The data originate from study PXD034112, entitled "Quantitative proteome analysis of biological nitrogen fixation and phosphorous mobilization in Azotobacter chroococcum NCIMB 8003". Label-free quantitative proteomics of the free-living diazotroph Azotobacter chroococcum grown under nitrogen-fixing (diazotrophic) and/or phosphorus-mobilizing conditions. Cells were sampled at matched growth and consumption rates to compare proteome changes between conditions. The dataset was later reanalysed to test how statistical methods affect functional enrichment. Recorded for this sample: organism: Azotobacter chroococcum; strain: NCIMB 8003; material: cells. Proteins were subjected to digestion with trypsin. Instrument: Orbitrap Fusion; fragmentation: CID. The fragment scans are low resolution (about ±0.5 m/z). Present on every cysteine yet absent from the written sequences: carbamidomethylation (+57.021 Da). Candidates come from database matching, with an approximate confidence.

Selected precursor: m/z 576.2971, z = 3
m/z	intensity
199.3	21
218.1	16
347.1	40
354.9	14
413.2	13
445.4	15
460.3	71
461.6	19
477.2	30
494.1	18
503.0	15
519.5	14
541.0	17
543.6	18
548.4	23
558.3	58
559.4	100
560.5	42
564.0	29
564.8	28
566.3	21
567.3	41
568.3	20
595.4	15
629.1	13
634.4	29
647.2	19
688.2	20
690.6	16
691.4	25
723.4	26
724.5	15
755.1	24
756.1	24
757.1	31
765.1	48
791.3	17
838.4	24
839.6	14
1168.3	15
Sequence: VVYDVFDSNEVLEAK 0.99
Mods: none
Elemental formula: C78H119N17O27
Monoisotopic mass: 1725.8461 Da
Precursor error: +13.5 ppm
Share of listed intensity explained: 59%
Backbone bonds with an ion: 9 of 14
Precursor neutral mass: 1725.869 Da
Peak identities:
mz,ion
199.3,b2
218.1,y2
347.1,y3
445.4,y8^2+
460.3,y4
477.2,b4
503.0,y9^2+
558.3,b5-H2O
559.4,y5
560.5,y5 isotope
567.3,y10-H2O^2+
634.4,b11^2+
723.4,b6
724.5,b6 isotope
765.1,y13^2+
791.3,b14^2+
838.4,b7
839.6,b7 isotope